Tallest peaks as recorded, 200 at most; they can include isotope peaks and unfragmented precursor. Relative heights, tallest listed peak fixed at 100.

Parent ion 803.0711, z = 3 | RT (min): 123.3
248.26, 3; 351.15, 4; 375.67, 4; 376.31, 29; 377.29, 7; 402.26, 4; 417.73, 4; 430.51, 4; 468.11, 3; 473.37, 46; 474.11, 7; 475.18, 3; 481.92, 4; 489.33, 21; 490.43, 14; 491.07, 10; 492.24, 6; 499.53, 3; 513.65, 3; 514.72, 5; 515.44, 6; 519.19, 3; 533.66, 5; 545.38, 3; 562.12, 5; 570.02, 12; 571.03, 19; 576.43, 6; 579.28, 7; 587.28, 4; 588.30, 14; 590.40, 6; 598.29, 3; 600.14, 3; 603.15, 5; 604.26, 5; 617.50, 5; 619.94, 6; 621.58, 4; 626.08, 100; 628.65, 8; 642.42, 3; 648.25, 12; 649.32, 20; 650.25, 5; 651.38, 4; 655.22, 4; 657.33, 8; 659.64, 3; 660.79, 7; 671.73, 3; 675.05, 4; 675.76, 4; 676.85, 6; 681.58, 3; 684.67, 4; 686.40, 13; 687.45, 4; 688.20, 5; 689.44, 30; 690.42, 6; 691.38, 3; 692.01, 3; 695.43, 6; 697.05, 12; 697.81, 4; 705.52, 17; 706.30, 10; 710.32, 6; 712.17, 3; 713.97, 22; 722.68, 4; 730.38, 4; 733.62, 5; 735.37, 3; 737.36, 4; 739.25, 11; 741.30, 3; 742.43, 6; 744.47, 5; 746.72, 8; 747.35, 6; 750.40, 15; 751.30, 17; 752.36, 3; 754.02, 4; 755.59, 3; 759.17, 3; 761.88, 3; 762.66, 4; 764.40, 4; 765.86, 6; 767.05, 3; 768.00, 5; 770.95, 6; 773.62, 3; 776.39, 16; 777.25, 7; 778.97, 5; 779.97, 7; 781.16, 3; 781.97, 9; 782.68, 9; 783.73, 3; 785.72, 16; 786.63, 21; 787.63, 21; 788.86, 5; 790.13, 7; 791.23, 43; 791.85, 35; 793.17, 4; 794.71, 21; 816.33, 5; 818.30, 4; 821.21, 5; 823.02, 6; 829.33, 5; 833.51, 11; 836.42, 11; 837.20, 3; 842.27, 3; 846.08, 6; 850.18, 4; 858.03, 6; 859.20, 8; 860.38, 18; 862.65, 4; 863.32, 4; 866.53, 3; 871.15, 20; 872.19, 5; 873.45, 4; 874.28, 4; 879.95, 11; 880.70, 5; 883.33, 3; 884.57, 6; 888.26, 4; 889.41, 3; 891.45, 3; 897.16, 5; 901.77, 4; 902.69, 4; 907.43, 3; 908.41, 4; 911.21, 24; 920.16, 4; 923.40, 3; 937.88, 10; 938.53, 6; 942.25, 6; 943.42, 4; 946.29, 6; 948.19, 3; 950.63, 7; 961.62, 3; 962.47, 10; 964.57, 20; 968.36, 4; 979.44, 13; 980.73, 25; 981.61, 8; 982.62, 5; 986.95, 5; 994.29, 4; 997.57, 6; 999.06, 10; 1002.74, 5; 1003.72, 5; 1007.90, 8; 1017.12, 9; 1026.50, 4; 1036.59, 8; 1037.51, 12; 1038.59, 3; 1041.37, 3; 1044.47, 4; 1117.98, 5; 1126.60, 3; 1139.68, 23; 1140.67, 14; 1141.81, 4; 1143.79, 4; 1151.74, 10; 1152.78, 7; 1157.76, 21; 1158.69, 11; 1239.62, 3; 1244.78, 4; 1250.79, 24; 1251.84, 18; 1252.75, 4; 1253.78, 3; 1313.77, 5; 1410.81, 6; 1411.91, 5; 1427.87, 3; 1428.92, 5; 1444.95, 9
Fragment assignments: 376.31 [y1 +K(+229.16)], 489.33 [y2 +L], 649.32 [y3 +C(+57.02)], 750.40 [y4 +T], 997.57 [y6 +W(+3.99)G], 1157.76 [y7 +C(+57.02)], 860.38 [y13^2+], 590.40 [b3 +(+229.16)-TVC(+57.02)], 689.44 [b4 +V], 776.39 [b5 +S], 833.51 [b6 +G], 1037.51 [b8 +FG], 1151.74 [b9 +N], 1250.79 [b10 +V], 626.08 [b10^2+], 879.95 [b14^2+], 1139.68 [y7-18], 962.47 [b7-18], 697.05 [b11-18^2+], 791.85 [b12-18^2+], 871.15 [b14-18^2+], 377.29 [y1 13C], 650.25 [y3 13C], 690.42 [b4 13C], 777.25 [b5 13C], 1038.59 [b8 13C], 1140.67 [y7-18 13C], 1152.78 [b9 13C], 1158.69 [y7 13C], 1251.84 [b10 13C]
Interpretation: (+229.16)-TVC(+57.02)VSGFGNVC(+57.02)W(+3.99)GTC(+57.02)LK(+229.16), strong
Formula: C98[13C]8H169N25[15N]2O30S3
Calculated mass: 2406.1900 Da
Precursor error: +0.6 ppm
Intensity explained: 32%
Precursor neutral mass: 2406.191 Da
Order taken from the database: T1-C3, F7-G8, W12-G13

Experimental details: Species of origin: Paratrimastix pyriformis. Sample conditions: material: cells; tmt channels: differential centrifugation subcellular fractions (LOPIT). Proteins were proteolysed with trypsin. Peptides were fragmented with CID and the spectra were recorded on Orbitrap Fusion. Expect fragment mass errors of up to 0.5 m/z.